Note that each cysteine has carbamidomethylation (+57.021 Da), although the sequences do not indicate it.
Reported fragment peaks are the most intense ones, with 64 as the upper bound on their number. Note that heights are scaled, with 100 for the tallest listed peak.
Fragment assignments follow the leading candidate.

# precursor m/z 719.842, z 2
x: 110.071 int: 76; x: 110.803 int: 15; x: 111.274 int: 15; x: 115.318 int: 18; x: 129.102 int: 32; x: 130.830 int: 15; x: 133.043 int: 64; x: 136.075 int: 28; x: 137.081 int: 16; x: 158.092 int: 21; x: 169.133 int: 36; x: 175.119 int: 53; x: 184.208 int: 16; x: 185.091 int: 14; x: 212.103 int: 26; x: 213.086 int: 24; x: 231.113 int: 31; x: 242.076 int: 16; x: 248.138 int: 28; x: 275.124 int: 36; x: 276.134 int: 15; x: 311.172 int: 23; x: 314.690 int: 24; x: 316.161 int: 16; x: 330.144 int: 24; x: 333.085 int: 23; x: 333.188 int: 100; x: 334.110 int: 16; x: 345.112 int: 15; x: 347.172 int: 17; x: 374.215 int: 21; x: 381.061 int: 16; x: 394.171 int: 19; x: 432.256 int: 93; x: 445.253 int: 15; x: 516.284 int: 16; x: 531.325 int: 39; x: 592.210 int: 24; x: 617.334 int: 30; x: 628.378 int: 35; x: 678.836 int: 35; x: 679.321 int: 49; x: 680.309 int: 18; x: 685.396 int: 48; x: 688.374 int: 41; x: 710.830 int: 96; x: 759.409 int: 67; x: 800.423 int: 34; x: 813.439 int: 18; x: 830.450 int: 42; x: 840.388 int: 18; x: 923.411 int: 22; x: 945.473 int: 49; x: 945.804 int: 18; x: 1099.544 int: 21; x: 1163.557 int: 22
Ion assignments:
- y(1), 175.119
- y(3), 374.215
- y(4), 445.253
- y(5), 516.284
- y(6), 617.334
- y(7), 688.374
- y(8), 759.409
- y(9), 830.450
- y(10), 945.473
- y(12), 1163.557
- b(2), 276.134
- b(3), 347.172
- y(1)-NH3, 158.092
- y(12)-CH4SO, 1099.544
- b(3)-NH3, 330.144
- b(5)-NH3, 592.210
- a(2), 248.138
- precursor-H2O^2+, 710.830
Sequences that fit:
* QFAM[+15.9949]DAAATAAAQR (prob. 99%)
Elemental formula: C59H95N19O21S | Monoisotopic mass: 1437.6671 Da | Cleavages seen: 11 of 13 | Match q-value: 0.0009 | Source protein: Angiomotin-like protein 2 (AMOTL2, Q9Y2J4) | Organism: Homo sapiens

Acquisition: Sample species: Homo sapiens. The sample: material: cell line lysate, R-catcher-enriched proteins; treatment: R-catcher pull-down (N-terminal arginylation binder); extract: whole-protein tryptic digest, high-pH RPLC fractionated; fraction: high-pH fraction 11. Proteins were proteolysed with trypsin. MS/MS on Q Exactive, fragmentation by HCD.